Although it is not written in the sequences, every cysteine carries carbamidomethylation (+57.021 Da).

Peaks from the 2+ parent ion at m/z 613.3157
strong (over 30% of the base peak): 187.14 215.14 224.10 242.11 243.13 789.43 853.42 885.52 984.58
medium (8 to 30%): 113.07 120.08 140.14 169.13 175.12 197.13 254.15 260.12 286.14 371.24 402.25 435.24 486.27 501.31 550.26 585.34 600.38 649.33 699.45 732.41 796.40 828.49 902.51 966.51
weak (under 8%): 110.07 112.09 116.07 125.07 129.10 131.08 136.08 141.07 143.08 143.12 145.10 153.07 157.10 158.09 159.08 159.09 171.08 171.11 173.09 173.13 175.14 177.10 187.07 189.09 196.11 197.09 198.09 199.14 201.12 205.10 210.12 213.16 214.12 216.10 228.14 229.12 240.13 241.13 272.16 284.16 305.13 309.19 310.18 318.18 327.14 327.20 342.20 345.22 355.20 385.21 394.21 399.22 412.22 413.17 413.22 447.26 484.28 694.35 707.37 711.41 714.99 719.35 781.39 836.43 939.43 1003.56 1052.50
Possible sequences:
1) ASTLGFVDLM(+15.99)R | confident, 99%
Modifications: oxidation on M10
Formula: C53H88N14O17S
Mass error: -0.3 ppm
Matched intensity: 47%
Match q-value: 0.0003
Taxon: Synechococcus elongatus
Stretches of unproven order: A1-S2, L9-M10
Labelled peaks: y1 (175.12); y3 (435.24); y4 (550.26); y5 (649.33); y6 (796.40); y7 (853.42); y8 (966.51); b2 (159.08); b3 (260.12); y1-NH3 (158.09); y2-NH3 (305.13); y3-CH4SO (371.24); y4-CH4SO (486.27); y5-CH4SO (585.34); y6-CH4SO (732.41); y7-CH4SO (789.43); y8-CH4SO (902.51); y9-CH4SO (1003.56); b2-H2O (141.07); b3-H2O (242.11); b4-H2O (355.20); b5-H2O (412.22); a2 (131.08); int(TLG-H2O) (254.15); int(TLG) (272.16); int(LGF) (318.18); immonium R-NH3 (112.09); immonium F (120.08)

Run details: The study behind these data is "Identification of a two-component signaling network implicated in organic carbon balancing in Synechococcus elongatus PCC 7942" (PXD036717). The sample under study is from Synechococcus elongatus PCC 7942 = FACHB-805. Recorded for this sample: strain: PCC 7942; material: cells; genotype: sucrose export strain (CscB-SPS); extract: streptavidin-enriched biotinylated proteins; comparison: RpaA-APEX2 bait versus parent strain without fusion. The digesting enzyme was trypsin. The measurements were made on Q Exactive. Note that fragments of known charge are reported as if singly charged.